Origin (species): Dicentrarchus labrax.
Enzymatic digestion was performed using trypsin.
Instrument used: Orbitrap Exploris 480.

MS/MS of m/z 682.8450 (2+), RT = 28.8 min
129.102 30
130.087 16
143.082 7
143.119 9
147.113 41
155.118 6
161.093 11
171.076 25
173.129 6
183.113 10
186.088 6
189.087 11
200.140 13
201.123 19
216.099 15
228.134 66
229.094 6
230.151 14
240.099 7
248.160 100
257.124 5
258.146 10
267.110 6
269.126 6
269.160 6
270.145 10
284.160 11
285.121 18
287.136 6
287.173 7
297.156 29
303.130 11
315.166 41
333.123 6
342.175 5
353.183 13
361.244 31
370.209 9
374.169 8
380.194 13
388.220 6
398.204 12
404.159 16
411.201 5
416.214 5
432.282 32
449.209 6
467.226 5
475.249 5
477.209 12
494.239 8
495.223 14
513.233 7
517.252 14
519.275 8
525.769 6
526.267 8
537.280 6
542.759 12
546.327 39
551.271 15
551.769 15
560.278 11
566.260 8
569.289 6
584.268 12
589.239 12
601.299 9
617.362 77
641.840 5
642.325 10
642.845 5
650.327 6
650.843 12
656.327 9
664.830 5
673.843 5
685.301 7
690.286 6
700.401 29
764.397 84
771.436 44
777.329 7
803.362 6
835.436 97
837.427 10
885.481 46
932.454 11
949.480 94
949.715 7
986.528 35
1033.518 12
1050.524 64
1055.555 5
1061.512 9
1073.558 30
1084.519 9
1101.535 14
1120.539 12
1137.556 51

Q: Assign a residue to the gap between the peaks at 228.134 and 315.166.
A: The spacing comes out at 87.032. That corresponds to serine (S), residue mass 87.032.

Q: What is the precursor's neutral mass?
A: 1363.675 Da. Working: subtract the proton mass 1.00728 from the m/z, then multiply by 2.

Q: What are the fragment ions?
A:
* 147.113 = y1 +K
* 248.160 = y2 +T
* 361.244 = y3 +I
* 432.282 = y4 +A
* 546.327 = y5 +N
* 617.362 = y6 +A
* 764.397 = y7 +M[Oxidation]
* 835.436 = y8 +A
* 949.480 = y9 +N
* 1050.524 = y10 +T
* 525.769 = y10 2+
* 1137.556 = y11 +S
* 228.134 = b3 +GGL
* 315.166 = b4 +S
* 416.214 = b5 +T
* 601.299 = b7 +NA
* 129.102 = y1-H2O
* 130.087 = y1-NH3
* 230.151 = y2-H2O
* 700.401 = y7-CH4SO
* 771.436 = y8-CH4SO
* 885.481 = y9-CH4SO
* 932.454 = y9-NH3
* 986.528 = y10-CH4SO
* 517.252 = y10-NH3 2+
* 1073.558 = y11-CH4SO
* 1120.539 = y11-NH3
* 560.278 = y11-H2O 2+
* 297.156 = b4-H2O
* 398.204 = b5-H2O
* 513.233 = b6-NH3
* 584.268 = b7-NH3
* 200.140 = a3
* 287.173 = a4
* 388.220 = a5
* 650.843 = parent-CH4SO 2+
* 673.843 = parent-H2O 2+
* 161.093 = int. ST-CO
* 171.076 = int. ST-H2O
* 173.129 = int. LS-CO
* 183.113 = int. LS-H2O
* 186.088 = int. NA
* 189.087 = int. ST
* 201.123 = int. LS
* 216.099 = int. TN
* 257.124 = int. ANA
* 258.146 = int. GLS
* 269.126 = int. TNA-H2O
* 285.121 = int. STN-H2O
* 287.136 = int. TNA
* 303.130 = int. STN
* 333.123 = int. NAM[Oxidation]
* 370.209 = int. ANAI
* 374.169 = int. STNA
* 404.159 = int. NAM[Oxidation]A
* 526.267 = y10 2+ 13C

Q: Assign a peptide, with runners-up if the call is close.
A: GGLSTNAM[Oxidation]ANAITK
Confidence: 99%

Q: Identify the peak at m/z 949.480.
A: m/z 949.480 represents y9, namely the last 9 residues (NAMANAITK), charge 1+.